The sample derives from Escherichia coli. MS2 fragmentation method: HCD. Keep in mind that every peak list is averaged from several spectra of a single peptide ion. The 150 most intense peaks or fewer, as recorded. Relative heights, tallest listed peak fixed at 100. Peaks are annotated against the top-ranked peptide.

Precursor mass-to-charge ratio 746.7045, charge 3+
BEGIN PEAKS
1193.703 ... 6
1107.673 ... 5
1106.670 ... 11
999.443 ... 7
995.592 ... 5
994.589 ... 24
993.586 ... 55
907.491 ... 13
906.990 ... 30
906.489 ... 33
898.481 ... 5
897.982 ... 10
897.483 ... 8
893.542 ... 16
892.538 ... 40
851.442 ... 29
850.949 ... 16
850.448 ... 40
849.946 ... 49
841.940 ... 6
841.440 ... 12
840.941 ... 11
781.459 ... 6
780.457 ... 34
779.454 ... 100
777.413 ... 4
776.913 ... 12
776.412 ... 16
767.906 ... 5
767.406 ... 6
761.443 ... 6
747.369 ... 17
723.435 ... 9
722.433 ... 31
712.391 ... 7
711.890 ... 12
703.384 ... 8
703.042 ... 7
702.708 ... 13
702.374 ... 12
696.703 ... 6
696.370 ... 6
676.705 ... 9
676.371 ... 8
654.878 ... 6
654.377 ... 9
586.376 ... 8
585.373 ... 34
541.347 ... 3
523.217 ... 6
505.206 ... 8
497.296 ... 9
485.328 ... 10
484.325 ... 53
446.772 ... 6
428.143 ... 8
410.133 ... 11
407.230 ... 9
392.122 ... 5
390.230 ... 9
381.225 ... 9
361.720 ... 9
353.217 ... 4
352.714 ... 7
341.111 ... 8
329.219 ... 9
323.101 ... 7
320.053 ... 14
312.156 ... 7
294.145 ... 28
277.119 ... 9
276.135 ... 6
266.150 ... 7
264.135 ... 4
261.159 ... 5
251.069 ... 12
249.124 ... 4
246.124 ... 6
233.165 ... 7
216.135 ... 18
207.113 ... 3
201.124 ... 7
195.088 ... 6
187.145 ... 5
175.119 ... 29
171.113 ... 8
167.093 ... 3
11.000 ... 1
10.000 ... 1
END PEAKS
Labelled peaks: 175.119 y1 | 484.325 y4 | 585.373 y5 | 722.433 y6 | 361.720 y6++ | 779.454 y7 | 390.230 y7++ | 892.538 y8 | 446.772 y8++ | 993.586 y9 | 497.296 y9++ | 1106.670 y10 | 1193.703 y11 | 654.377 y12++ | 711.890 y13++ | 776.412 y14++ | 849.946 y15++ | 906.489 y16++ | 352.714 y6-H2O++ | 761.443 y7-H2O | 381.225 y7-H2O++ | 767.406 y14-H2O++ | 840.941 y15-H2O++ | 897.483 y16-H2O++ | 167.093 GH-CO internal | 171.113 IG internal | 195.088 GH internal | 201.124 SL internal | 233.165 IF-CO internal | 249.124 FE-CO internal | 261.159 IF internal | 277.119 FE internal | 353.217 y6-H2O++ isotope | 485.328 y4 isotope | 586.376 y5 isotope | 654.878 y12++ isotope | 712.391 y13++ isotope | 723.435 y6 isotope | 767.906 y14-H2O++ isotope | 776.913 y14++ isotope | 777.413 y14++ 2nd isotope | 780.457 y7 isotope | 781.459 y7 2nd isotope | 841.440 y15-H2O++ isotope | 841.940 y15-H2O++ 2nd isotope | 850.448 y15++ isotope | 850.949 y15++ 2nd isotope | 851.442 y15++ 3rd isotope | 893.542 y8 isotope | 897.982 y16-H2O++ isotope | 898.481 y16-H2O++ 2nd isotope | 906.990 y16++ isotope | 907.491 y16++ 2nd isotope | 994.589 y9 isotope | 995.592 y9 2nd isotope | 1107.673 y10 isotope
ID: MS[Phospho]KIFEDNSLTIGHTPLVR, probability 0.99
Share of listed intensity explained: 77%
Bond coverage: 14 of 18
From protein: Cysteine synthase A (cysK, P0ABK5)
Location: 1-19
Species: Escherichia coli